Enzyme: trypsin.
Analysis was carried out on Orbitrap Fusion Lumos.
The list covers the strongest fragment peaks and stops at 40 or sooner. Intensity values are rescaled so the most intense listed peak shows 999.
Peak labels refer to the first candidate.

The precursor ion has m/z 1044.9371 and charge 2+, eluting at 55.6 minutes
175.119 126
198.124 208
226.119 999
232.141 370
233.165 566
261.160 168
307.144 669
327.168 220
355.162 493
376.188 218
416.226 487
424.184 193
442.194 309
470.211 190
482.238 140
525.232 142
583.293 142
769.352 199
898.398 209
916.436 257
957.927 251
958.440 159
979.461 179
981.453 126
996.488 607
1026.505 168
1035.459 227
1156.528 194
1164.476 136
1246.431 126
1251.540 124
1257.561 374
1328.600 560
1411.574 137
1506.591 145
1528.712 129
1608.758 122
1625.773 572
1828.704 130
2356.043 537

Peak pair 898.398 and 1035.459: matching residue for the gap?
Taking the difference yields 137.061, in agreement with histidine (H), residue mass 137.059.

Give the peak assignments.
307.144,y2
470.211,y3
583.293,y4
769.352,y6
898.398,y7
1035.459,y8
1164.476,y9
1251.540,y10
1411.574,y11
1828.704,y15
261.160,b2
376.188,b3
1506.591,b13
233.165,a2

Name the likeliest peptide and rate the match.
- FLDSTNC(cam)SEHEGELYC(cam)K, almost certain